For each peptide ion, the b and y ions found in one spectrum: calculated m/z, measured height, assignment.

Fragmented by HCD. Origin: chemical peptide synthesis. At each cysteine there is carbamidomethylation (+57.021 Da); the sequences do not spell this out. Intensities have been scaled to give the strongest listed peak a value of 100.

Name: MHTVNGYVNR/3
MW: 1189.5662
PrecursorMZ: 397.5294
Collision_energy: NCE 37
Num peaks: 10
175.119 50 y1
269.107 66 b2
276.150 2 y4^2
289.162 66 y2
370.154 22 b3
388.230 100 y3
469.223 2 b4
551.294 10 y4
608.315 10 y5
640.287 3 b6

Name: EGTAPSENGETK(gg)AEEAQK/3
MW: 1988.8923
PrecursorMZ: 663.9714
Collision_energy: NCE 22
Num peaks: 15
288.119 3 b3
359.156 3 b4
459.238 2 y7^2
509.762 2 y8^2
602.794 1 y10^2
604.294 1 y5
658.292 16 b12^2
659.815 2 y11^2
675.331 3 y6
724.337 2 y12^2
767.853 5 y13^2
816.379 100 y14^2
851.898 8 y15^2
902.421 2 y16^2
930.932 1 y17^2

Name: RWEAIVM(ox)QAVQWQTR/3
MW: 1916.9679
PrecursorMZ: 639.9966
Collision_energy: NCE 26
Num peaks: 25
175.119 4 y1
276.167 12 y2
359.685 4 y5^2
378.214 11 b6^2
404.225 18 y3
409.219 8 y6^2
451.731 30 b7^2
472.230 3 b3
515.761 29 b8^2
543.267 18 b4
551.279 66 b9^2
582.285 10 y9^2
590.305 52 y4
656.352 57 b5
718.363 85 y5
755.420 80 b6
757.882 4 b12^2
817.432 100 y6
888.469 39 y7
902.455 31 b7
1016.527 33 y8
1030.514 5 b8
1101.551 21 b9
1163.563 4 y9
1200.619 14 b10

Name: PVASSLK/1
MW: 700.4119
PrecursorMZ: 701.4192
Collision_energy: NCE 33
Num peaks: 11
147.113 42 y1
197.128 50 b2
260.197 19 y2
268.166 54 b3
347.229 44 y3
355.198 35 b4
434.261 54 y4
442.230 47 b5
505.298 100 y5
555.314 22 b6
604.366 22 y6

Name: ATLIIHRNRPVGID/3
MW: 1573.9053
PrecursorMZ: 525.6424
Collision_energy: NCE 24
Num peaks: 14
134.045 11 y1
173.092 15 b2
247.129 1 y2
286.176 2 b3
399.260 2 b4
463.762 4 y8^2
532.291 9 y9^2
588.833 32 y10^2
636.388 4 b11^2
645.375 57 y11^2
664.899 13 b12^2
701.917 100 y12^2
721.441 18 b13^2
752.441 18 y13^2

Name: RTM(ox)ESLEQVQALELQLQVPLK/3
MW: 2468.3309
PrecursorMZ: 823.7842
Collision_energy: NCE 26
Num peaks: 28
147.113 28 y1
260.197 18 y2
357.250 100 y3
456.318 46 y4
496.229 28 b8^2
545.763 23 b9^2
584.377 26 y5
609.793 23 b10^2
645.311 82 b11^2
697.461 46 y6
701.853 21 b12^2
734.350 36 b6
766.375 36 b13^2
822.917 10 b14^2
825.519 49 y7
863.393 21 b7
938.603 36 y8
943.488 23 b16^2
991.451 33 b8
1057.052 28 b18^2
1067.646 46 y9
1090.520 36 b9
1180.730 28 y10
1218.578 18 b10
1251.767 18 y11
1289.615 15 b11
1379.826 15 y12
1402.699 10 b12

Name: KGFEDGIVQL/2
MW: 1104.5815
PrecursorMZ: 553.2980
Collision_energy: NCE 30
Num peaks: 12
132.102 16 y1
260.160 20 y2
333.192 1 b3
359.229 4 y3
374.187 2 b7^2
423.721 4 b8^2
462.235 3 b4
577.262 6 b5
634.283 13 b6
747.367 100 b7
846.436 70 b8
974.494 19 b9

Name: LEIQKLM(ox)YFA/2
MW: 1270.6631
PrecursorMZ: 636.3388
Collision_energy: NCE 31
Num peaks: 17
237.123 34 y2
243.134 100 b2
356.218 8 b3
400.187 6 y3
436.749 8 b7^2
484.277 5 b4
515.276 11 y8^2
518.281 7 b8^2
547.222 4 y4
612.372 3 b5
725.456 6 b6
788.401 17 y6
872.491 21 b7
916.460 18 y7
1029.544 25 y8
1035.554 19 b8
1158.586 4 y9

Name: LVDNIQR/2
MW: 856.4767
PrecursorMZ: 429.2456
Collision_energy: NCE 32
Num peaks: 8
175.119 12 y1
213.160 9 b2
303.178 6 y2
328.187 2 b3
416.262 5 y3
530.305 30 y4
645.331 100 y5
744.400 25 y6

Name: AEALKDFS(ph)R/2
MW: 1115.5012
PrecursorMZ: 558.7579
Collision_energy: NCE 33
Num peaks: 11
175.119 5 y1
201.087 74 b2
272.124 100 b3
385.208 10 b4
513.303 2 b5
604.213 2 y4
628.330 16 b6
732.308 3 y5
775.398 1 b7
845.392 2 y6
916.429 1 y7